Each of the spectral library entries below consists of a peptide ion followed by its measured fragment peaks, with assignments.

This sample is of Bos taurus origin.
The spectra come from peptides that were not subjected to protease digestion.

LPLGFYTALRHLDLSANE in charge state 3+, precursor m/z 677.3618
	102.055: 10 = imm(E)
	110.071: 5 = imm(H)
	120.080: 6 = imm(F)
	129.102: 6
	130.049: 3 = y1-H2O
	136.075: 5 = imm(Y)
	140.118: 4
	148.060: 11 = y1
	183.148: 15 = a2
	186.087: 3 = internal AN
	203.065: 3
	211.143: 16 = b2
	228.050: 4
	245.076: 11 = y2-NH3
	262.102: 15 = y2
	381.248: 3 = b4
	537.636: 4
	578.814: 2
	587.801: 3
	590.646: 3
	639.665: 3 = y17^3
	691.897: 5 = b12^2
	779.920: 3
	780.401: 3
	836.940: 3
	876.484: 3
	885.483: 4
	891.451: 2
	943.002: 3
	958.993: 2 = y17^2
	1059.574: 3
	1174.595: 4
	1193.616: 3
	1269.703: 18 = b11
	1287.673: 14
	1356.684: 9
	1374.712: 5
	1384.729: 29
	1427.741: 6
	1469.790: 9
	1487.794: 5
	1497.815: 80 = b13
	1540.820: 6
	1560.782: 22
	1566.841: 28
	1582.900: 8 = a14
	1584.842: 28
	1610.903: 28 = b14
	1637.864: 20
	1655.883: 20
	1673.881: 26
	1679.918: 49 = b15-H2O
	1689.823: 12 = y15-NH3
	1697.926: 48 = b15
	1706.836: 17 = y15
	1740.975: 6 = a16
	1750.957: 26 = b16-H2O
	1768.955: 26 = b16
	1770.913: 100
	1802.899: 17 = y16-NH3
	1819.918: 18 = y16
	1882.993: 78 = b17
	1899.947: 29 = y17-NH3
	1916.978: 14 = y17
Conf.: confident, 99%

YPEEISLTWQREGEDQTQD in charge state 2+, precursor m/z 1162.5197
	138.054: 2
	168.065: 2
	186.076: 1
	204.086: 3
	227.102: 1
	261.122: 3 = b2
	262.102: 2 = y2
	299.667: 1
	356.143: 3 = internal PEE
	363.150: 1 = y3
	366.137: 1
	390.165: 2 = b3
	469.227: 3 = internal PEEI
	491.211: 1 = y4
	519.206: 5 = b4
	604.295: 3 = a5
	632.292: 7 = b5
	656.275: 1
	701.313: 1 = b6-H2O
	719.324: 1 = b6
	997.683: 1
	1019.084: 1
	1021.191: 1
	1021.308: 1
	1077.440: 3 = y9
	1087.491: 2 = b18-NH3^2
	1135.521: 1
	1139.686: 2
	1144.354: 1
	1144.509: 2
	1146.510: 3
	1147.188: 3
	1147.357: 3
	1150.188: 2
	1205.493: 5 = y10
	1248.581: 1
	1391.575: 6 = y11
	1404.690: 2
	1492.629: 11 = y12
	1532.732: 3 = b12
	1606.709: 3
	1655.119: 1
	1692.741: 12 = y14
	1719.801: 2
	1806.807: 2
	1833.797: 2
	1833.819: 5 = b15
	1933.860: 2
	2062.939: 4 = b17
	2160.960: 6 = y18
	2190.980: 8 = b18
	2307.008: 21
	2324.022: 100 = prec
Conf.: confident, 99%

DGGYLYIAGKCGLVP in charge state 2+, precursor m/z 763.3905
	101.071: 21
	110.071: 92
	116.070: 88 = y1
	120.080: 100
	123.091: 22
	129.102: 50
	136.075: 89 = imm(Y)
	140.118: 83
	186.086: 10
	200.138: 21
	212.102: 26
	215.138: 16 = y2
	223.154: 16
	226.154: 9
	230.076: 22 = b3
	251.149: 20
	273.119: 9
	364.232: 13
	365.144: 29 = a4
	393.138: 42 = b4
	478.225: 11 = a5
	506.224: 29 = b5
	530.272: 13
	541.822: 16
	558.305: 30
	629.341: 76
	669.284: 33 = b6
	742.426: 40
	743.363: 13
	744.404: 14 = y8
	754.372: 11 = prec-H2O^2
	778.909: 11
	780.426: 11
	782.370: 13 = b7
	806.421: 20
	809.180: 10
	847.949: 17
	853.412: 17 = b8
	905.485: 53
	936.198: 9
	947.970: 11
	949.074: 10
	949.865: 10
	982.533: 12
	1001.504: 11
	1018.572: 17
	1020.547: 12 = y10
	1050.530: 9
	1051.521: 10
	1054.543: 10
	1084.810: 10
	1140.421: 10
	1149.840: 10
	1153.566: 11
	1176.600: 10
	1198.546: 48 = b12
	1214.617: 10
	1283.639: 11 = a13
	1300.637: 10
	1311.634: 85 = b13
	1348.679: 10
	1410.699: 35 = b14
	1413.688: 10
	2255.130: 68
Conf.: confident, 99%

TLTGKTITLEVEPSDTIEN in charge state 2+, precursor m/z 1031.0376
	129.102: 3
	187.144: 5 = a2
	215.138: 6 = b2
	227.065: 6
	243.133: 5 = internal LE
	244.092: 17 = y2-H2O
	262.102: 9 = y2
	300.118: 7 = internal PSD
	344.180: 2 = internal TLE
	375.186: 3 = y3
	383.154: 15
	401.165: 15 = internal PSDT
	486.254: 4
	494.186: 4
	496.237: 6
	501.302: 5 = b5
	512.198: 7
	514.248: 8 = internal PSDTI
	530.209: 2
	602.349: 8 = b6
	607.270: 5
	615.297: 3
	625.280: 8
	643.292: 21 = internal PSDTIE
	697.422: 9 = b7-H2O
	715.433: 19 = b7
	754.319: 3
	757.335: 4 = y7-H2O
	758.320: 8 = y7-NH3
	772.333: 5
	775.344: 77 = y7
	798.475: 4 = b8-H2O
	816.480: 8 = b8
	844.441: 3
	853.391: 3
	871.398: 4
	904.387: 19 = y8
	911.554: 9 = b9-H2O
	926.526: 3
	929.564: 24 = b9
	943.541: 5
	971.536: 4
	1003.451: 5 = y9
	1040.591: 5 = b10-H2O
	1054.570: 3
	1058.607: 20 = b10
	1072.584: 7
	1132.499: 7 = y10
	1139.663: 8 = b11-H2O
	1157.672: 36 = b11
	1245.582: 3 = y11
	1251.698: 2
	1258.725: 2 = a12
	1268.705: 17 = b12-H2O
	1286.715: 100 = b12
	1470.804: 4 = b14
	1585.828: 10 = b15
	1668.867: 8 = b16-H2O
	1669.867: 11 = b16-H2O 13C
	1686.864: 16 = b16
	1782.951: 7
	1799.957: 5 = b17
	1911.990: 3 = b18-NH3
	1929.002: 4 = b18
Conf.: confident, 99%